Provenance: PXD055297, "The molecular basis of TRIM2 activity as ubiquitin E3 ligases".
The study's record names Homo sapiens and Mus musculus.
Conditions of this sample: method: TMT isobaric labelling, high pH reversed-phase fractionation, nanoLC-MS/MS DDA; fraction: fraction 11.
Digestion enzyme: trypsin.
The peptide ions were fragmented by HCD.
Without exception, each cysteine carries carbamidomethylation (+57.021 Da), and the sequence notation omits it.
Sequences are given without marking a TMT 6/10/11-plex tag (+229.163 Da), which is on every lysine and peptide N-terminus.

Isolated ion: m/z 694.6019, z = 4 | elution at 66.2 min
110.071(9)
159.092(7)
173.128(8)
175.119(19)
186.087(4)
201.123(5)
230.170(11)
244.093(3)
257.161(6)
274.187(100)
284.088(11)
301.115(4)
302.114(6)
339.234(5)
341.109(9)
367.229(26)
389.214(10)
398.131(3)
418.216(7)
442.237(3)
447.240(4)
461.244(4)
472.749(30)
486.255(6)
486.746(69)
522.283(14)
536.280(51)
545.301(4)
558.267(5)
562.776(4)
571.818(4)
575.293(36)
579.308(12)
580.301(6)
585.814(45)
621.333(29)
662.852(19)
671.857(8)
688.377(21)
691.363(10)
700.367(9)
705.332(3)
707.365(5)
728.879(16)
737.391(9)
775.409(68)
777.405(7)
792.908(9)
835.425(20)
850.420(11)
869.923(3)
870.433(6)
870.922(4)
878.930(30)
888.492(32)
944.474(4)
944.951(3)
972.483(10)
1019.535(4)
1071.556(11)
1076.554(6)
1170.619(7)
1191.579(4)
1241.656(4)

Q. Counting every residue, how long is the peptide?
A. The peptide is 23 residues long.

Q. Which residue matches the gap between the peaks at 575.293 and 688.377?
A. The residue mass of leucine or isoleucine (L/I) is 113.084, which matches the gap of 113.084.

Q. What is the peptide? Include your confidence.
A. {"HPDQQHVVATGGQDGMLSIWDVR": "near certain, 99%"}

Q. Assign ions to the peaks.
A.
y2: 274.187
b6++: 486.746
y6: 775.409
b7++: 536.280
b8++: 585.814
y4: 575.293
y7: 888.492
b15++: 878.930
b9++: 621.333
b1: 367.229
y5: 688.377
b5: 835.425
y1: 175.119
b10-H2O++: 662.852
b12++: 728.879
b3: 579.308
cleaved tag: 230.170
b7: 1071.556
b14++: 850.420
b6: 972.483
y3: 389.214
b11-H2O++: 691.363
b11++: 700.367
H immonium: 110.071
b13++: 792.908
LS-CO internal: 173.128
b10++: 671.857
W immonium: 159.092
b8: 1170.619
b5++: 418.216
WD internal: 302.114
y9: 1076.554
b12+++: 486.255
y2-NH3: 257.161
b4: 707.365
LS internal: 201.123
y4-NH3: 558.267
a1: 339.234
y8: 1019.535
b9: 1241.656
y10: 1191.579
GQ internal: 186.087
GQD internal: 301.115
PDQQHV internal: 705.332
b15-H2O++: 869.923
DQ internal: 244.093

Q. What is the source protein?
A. Nucleoporin Nup43 (Nup43, P59235, Mus musculus), residues 226 to 248.

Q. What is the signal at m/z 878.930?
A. The identity of the m/z 878.930 peak is b15++: the first 15 residues (HPDQQHVVATGGQDG), charge 2+.

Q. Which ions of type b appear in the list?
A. b1, b3, b4, b5, b6, b7, b8, b9, b10, b11, b12, b13, b14 and b15.

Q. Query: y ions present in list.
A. y1, y2, y3, y4, y5, y6, y7, y8, y9 and y10.